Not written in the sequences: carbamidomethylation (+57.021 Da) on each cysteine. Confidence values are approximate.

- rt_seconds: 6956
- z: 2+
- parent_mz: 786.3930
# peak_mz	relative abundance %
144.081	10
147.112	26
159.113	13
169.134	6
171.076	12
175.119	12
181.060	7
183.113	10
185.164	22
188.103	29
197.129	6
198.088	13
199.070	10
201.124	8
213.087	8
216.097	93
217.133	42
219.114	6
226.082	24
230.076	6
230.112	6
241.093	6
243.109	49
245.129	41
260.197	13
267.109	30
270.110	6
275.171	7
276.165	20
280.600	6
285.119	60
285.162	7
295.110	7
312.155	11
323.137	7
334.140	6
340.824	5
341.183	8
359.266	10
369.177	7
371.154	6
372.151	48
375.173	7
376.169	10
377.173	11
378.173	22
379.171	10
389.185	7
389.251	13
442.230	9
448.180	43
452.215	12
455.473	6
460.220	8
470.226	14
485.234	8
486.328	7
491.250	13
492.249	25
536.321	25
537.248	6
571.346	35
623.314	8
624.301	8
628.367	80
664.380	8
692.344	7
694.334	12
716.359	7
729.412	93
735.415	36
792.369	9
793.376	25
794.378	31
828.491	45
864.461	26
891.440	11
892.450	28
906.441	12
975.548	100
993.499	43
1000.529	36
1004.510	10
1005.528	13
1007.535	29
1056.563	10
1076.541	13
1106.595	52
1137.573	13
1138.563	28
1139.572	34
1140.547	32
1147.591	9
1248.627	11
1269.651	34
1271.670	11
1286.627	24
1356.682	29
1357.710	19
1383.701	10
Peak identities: y1 (147.112), a2 (188.103), b2-H2O (198.088), b2-NH3 (199.070), b2 (216.097), y2 (260.197), int(GPD) (270.110), b3-H2O (285.119), int(PDV) (312.155), y3 (359.266), int(GPDV) (369.177), int(TGPD) (371.154), b4-H2O (448.180), y5 (571.346), y6 (628.367), y7 (729.412), y8 (828.491), y9 (975.548), y10 (1106.595), y11 (1269.651), y12 (1356.682)
Candidate sequences:
1. NTSYMFVTGPDVIK	99%
PTMs: none | Chemical formula: C71H110N16O22S | Monoisotopic mass: 1570.7701 Da | Explained intensity: 39% | Bonds covered: 11 of 13 | Residues whose order the peaks leave open: N1-T2, P10-D11

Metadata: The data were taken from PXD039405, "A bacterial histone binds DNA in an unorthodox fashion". Sample details: organism: Bdellovibrio bacteriovorus; material: cells; extract: whole cell extract; method: Q Exactive, HCD, 120 min gradient. Cleaved with trypsin. The method of fragmentation was HCD.